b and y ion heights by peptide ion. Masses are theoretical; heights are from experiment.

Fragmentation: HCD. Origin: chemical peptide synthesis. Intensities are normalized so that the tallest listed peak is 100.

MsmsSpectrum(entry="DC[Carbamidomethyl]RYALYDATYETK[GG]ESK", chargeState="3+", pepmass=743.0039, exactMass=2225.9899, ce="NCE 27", mzs=[147.113, 234.145, 276.065, 333.637, 353.690, 363.187, 390.179, 432.166, 471.711, 499.743, 529.224, 550.267, 564.743, 585.786, 595.229, 605.325, 615.266, 643.299, 666.266, 706.373, 724.831, 761.319, 779.350, 781.373, 835.416, 932.912, 997.433, 998.479, 1057.441, 1099.527, 1128.478, 1170.564, 1229.526, 1285.591, 1392.589, 1448.654, 1521.631], intensities=[8, 18, 2, 4, 2, 9, 8, 4, 7, 27, 39, 18, 21, 7, 6, 22, 22, 5, 34, 64, 3, 3, 82, 2, 91, 3, 3, 100, 56, 60, 39, 18, 31, 21, 5, 3, 3], ann=["y1+", "y2+", "b2+", "b5++", "y5++", "y3+", "b6++", "b3+", "b7++", "y7++", "b8++", "y8++", "b9++", "y9++", "b4+", "y4+", "b10++", "y10++", "b5+", "y5+", "y11++", "b12++", "b6+", "y12++", "y6+", "b14++", "b15++", "y7+", "b8+", "y8+", "b9+", "y9+", "b10+", "y10+", "b11+", "y11+", "b12+"])

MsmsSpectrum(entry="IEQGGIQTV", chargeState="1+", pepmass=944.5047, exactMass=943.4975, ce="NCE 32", mzs=[118.086, 243.134, 347.193, 371.193, 428.214, 485.235, 598.320, 702.378, 726.378, 827.426], intensities=[14, 43, 29, 36, 12, 100, 42, 13, 18, 14], ann=["y1+", "b2+", "y3+", "b3+", "b4+", "b5+", "b6+", "y7+", "b7+", "b8+"])

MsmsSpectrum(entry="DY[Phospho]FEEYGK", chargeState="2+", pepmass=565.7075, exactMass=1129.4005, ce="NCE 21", mzs=[147.113, 204.134, 359.064, 367.198, 386.679, 496.240, 506.132, 508.194, 625.283, 635.175, 764.217, 772.351, 927.281, 984.302, 1015.381], intensities=[6, 30, 88, 32, 1, 32, 20, 3, 31, 16, 15, 100, 6, 2, 4], ann=["y1+", "y2+", "b2+", "y3+", "y6++", "y4+", "b3+", "y7++", "y5+", "b4+", "b5+", "y6+", "b6+", "b7+", "y7+"])

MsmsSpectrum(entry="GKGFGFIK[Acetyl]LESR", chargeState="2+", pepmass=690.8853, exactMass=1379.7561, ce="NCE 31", mzs=[175.119, 186.124, 243.145, 262.151, 390.214, 391.194, 394.237, 447.235, 467.771, 504.278, 594.303, 598.327, 662.375, 674.383, 707.388, 787.467, 877.493, 934.536, 990.577, 991.557, 1119.620, 1138.625, 1195.647], intensities=[5, 35, 8, 25, 10, 9, 1, 3, 1, 17, 7, 1, 16, 39, 6, 34, 4, 24, 3, 79, 5, 29, 100], ann=["y1+", "b2+", "b3+", "y2+", "b4+", "y3+", "y6++", "b5+", "y7++", "y4+", "b6+", "y10++", "y11++", "y5+", "b7+", "y6+", "b8+", "y7+", "b9+", "y8+", "b10+", "y9+", "y10+"])

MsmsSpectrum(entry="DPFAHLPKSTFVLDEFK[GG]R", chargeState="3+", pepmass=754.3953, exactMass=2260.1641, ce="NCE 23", mzs=[175.119, 213.087, 360.155, 417.257, 431.193, 461.243, 497.261, 510.777, 547.785, 564.325, 568.251, 621.319, 670.854, 678.351, 681.336, 693.368, 727.396, 778.388, 784.909, 790.925, 808.395, 847.467, 849.430, 906.483, 915.997, 921.479, 951.515, 1020.547, 1025.049, 1044.033], intensities=[21, 8, 15, 13, 13, 15, 8, 13, 5, 23, 13, 31, 80, 18, 41, 31, 72, 8, 38, 36, 100, 36, 23, 10, 51, 100, 31, 36, 15, 13], ann=["y1+", "b2+", "b3+", "y2+", "b4+", "y6++", "b9++", "y7++", "b10++", "y3+", "b5+", "b11++", "b12++", "y10++", "b6+", "y4+", "b13++", "b7+", "b14++", "y12++", "y5+", "y13++", "b15++", "b8+", "y14++", "y6+", "y15++", "y7+", "y16++", "b17++"])

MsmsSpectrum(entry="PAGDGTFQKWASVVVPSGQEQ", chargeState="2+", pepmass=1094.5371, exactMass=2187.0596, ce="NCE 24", mzs=[276.119, 341.146, 461.199, 499.215, 645.284, 646.283, 722.865, 744.352, 772.399, 774.342, 820.925, 843.421, 902.437, 956.981, 1021.503, 1029.521, 1088.516, 1100.558, 1159.553, 1246.585, 1286.638, 1345.654, 1414.733, 1444.722, 1543.790, 1847.929], intensities=[1, 4, 2, 8, 100, 17, 2, 21, 2, 2, 1, 5, 4, 3, 7, 3, 3, 1, 6, 2, 1, 9, 1, 19, 57, 1], ann=["y2+", "b4+", "y4+", "b6+", "y6+", "b7+", "b14++", "y7+", "b15++", "b8+", "b16++", "y8+", "b9+", "b19++", "b20++", "y10+", "b10+", "y11+", "b11+", "b12+", "y12+", "b13+", "y13+", "b14+", "b15+", "y17+"])

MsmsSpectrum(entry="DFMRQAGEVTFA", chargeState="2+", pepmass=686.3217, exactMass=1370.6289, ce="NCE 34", mzs=[237.123, 263.103, 338.171, 403.684, 468.206, 550.244, 568.264, 678.303, 749.340, 806.361, 935.404, 978.500, 1034.472, 1135.520], intensities=[55, 32, 7, 4, 15, 12, 12, 5, 15, 18, 100, 2, 24, 25], ann=["y2+", "b2+", "y3+", "b7++", "b8++", "b4+", "b10++", "b5+", "b6+", "b7+", "b8+", "y9+", "b9+", "b10+"])

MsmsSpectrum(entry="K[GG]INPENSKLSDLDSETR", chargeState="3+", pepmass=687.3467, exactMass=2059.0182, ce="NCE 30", mzs=[175.119, 276.167, 356.229, 470.272, 492.241, 569.814, 582.299, 607.268, 670.844, 682.836, 696.367, 720.352, 747.358, 795.884, 810.410, 835.379, 852.905, 892.937, 897.442, 909.447, 922.411, 1035.495, 1163.590, 1250.622], intensities=[4, 15, 16, 24, 23, 5, 6, 18, 4, 12, 5, 20, 5, 100, 3, 23, 86, 4, 6, 12, 57, 42, 6, 5], ann=["y1+", "y2+", "b2+", "b3+", "y4+", "b9++", "y10++", "y5+", "b11++", "y12++", "b5+", "y6+", "y13++", "y14++", "b6+", "y7+", "y15++", "b15++", "b7+", "y16++", "y8+", "y9+", "y10+", "y11+"])

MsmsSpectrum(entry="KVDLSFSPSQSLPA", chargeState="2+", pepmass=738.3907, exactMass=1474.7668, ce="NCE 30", mzs=[187.108, 300.192, 343.198, 456.282, 543.314, 588.798, 690.382, 777.414, 961.499, 1089.557, 1176.589, 1289.674], intensities=[100, 2, 1, 3, 2, 5, 5, 11, 3, 3, 8, 18], ann=["y2+", "y3+", "b3+", "b4+", "b5+", "b11++", "b6+", "b7+", "b9+", "b10+", "b11+", "b12+"])

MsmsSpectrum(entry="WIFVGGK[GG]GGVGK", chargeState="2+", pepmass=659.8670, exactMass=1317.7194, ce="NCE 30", mzs=[147.113, 204.134, 300.171, 303.203, 360.224, 387.217, 417.246, 436.751, 447.239, 510.285, 546.307, 566.827, 603.329, 659.383, 716.405, 773.426, 872.495, 902.488, 1019.563, 1132.647], intensities=[2, 7, 45, 1, 3, 2, 8, 4, 22, 16, 2, 3, 4, 24, 12, 68, 35, 1, 100, 8], ann=["y1+", "y2+", "b2+", "y3+", "y4+", "y8++", "y5+", "y9++", "b3+", "y10++", "b4+", "y11++", "b5+", "y6+", "y7+", "y8+", "y9+", "b7+", "y10+", "y11+"])

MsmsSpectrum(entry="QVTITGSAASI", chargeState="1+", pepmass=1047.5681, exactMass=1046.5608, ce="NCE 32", mzs=[132.102, 219.134, 228.134, 290.171, 329.182, 361.208, 442.266, 448.240, 505.262, 543.314, 600.335, 606.309, 687.367, 719.393, 758.404, 829.441, 916.473], intensities=[2, 11, 83, 6, 100, 2, 16, 4, 5, 21, 8, 29, 12, 6, 14, 11, 4], ann=["y1+", "y2+", "b2+", "y3+", "b3+", "y4+", "b4+", "y5+", "y6+", "b5+", "b6+", "y7+", "b7+", "y8+", "b8+", "b9+", "b10+"])

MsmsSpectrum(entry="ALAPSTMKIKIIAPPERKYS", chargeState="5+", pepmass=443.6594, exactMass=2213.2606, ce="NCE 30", mzs=[106.050, 185.128, 256.166, 269.113, 277.158, 390.206, 397.208, 423.265, 434.591, 438.732, 472.285, 474.251, 514.984, 530.793, 553.309, 558.664, 577.852, 587.335, 592.346, 621.357, 651.382, 653.708, 682.352, 707.924, 771.972, 779.405, 837.492, 876.457, 888.016, 931.532, 947.495, 1060.579, 1173.663], intensities=[6, 37, 5, 3, 3, 7, 1, 1, 3, 100, 3, 21, 2, 10, 3, 5, 1, 12, 13, 35, 7, 14, 4, 4, 3, 38, 3, 45, 2, 2, 14, 5, 2], ann=["y1+", "b2+", "b3+", "y2+", "y4++", "y6++", "y3+", "b12+++", "y11+++", "y7++", "y12+++", "y8++", "y13+++", "y9++", "y4+", "y14+++", "b11++", "y10++", "y15+++", "y16+++", "y11++", "y17+++", "y5+", "y12++", "y13++", "y6+", "y14++", "y7+", "y15++", "y16++", "y8+", "y9+", "y10+"])

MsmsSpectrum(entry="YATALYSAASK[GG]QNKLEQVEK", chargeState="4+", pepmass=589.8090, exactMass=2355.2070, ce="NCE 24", mzs=[147.113, 235.108, 276.155, 336.155, 407.193, 482.263, 494.277, 503.282, 505.942, 520.277, 529.621, 558.306, 558.632, 612.987, 632.325, 650.681, 674.360, 679.375, 683.340, 708.043, 722.891, 731.722, 737.374, 745.409, 758.410, 770.372, 793.928, 837.444, 841.409, 918.976, 975.518, 1011.037], intensities=[3, 36, 1, 6, 5, 4, 3, 6, 7, 16, 9, 4, 14, 18, 5, 25, 13, 11, 6, 54, 41, 16, 2, 9, 70, 4, 52, 100, 2, 64, 25, 4], ann=["y1+", "b2+", "y2+", "b3+", "b4+", "y11+++", "y8++", "y4+", "y12+++", "b5+", "y13+++", "y9++", "y14+++", "y15+++", "y5+", "y16+++", "y17+++", "y10++", "b6+", "y18+++", "y11++", "y19+++", "b19+++", "y6+", "y12++", "b7+", "y13++", "y14++", "b8+", "y15++", "y16++", "y17++"])

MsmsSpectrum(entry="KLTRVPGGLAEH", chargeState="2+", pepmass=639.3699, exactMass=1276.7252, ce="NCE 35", mzs=[156.077, 285.119, 356.156, 405.253, 461.795, 497.314, 499.335, 518.780, 526.262, 561.835, 598.404, 680.336, 752.478, 779.405, 809.499, 922.583, 993.620, 1036.553, 1122.663, 1149.637], intensities=[100, 11, 6, 1, 4, 4, 7, 1, 2, 5, 6, 6, 2, 2, 4, 6, 13, 3, 37, 2], ann=["y1+", "y2+", "y3+", "b8++", "b9++", "b10++", "b4+", "y10++", "y5+", "b11++", "b5+", "y7+", "b7+", "y8+", "b8+", "b9+", "b10+", "y10+", "b11+", "y11+"])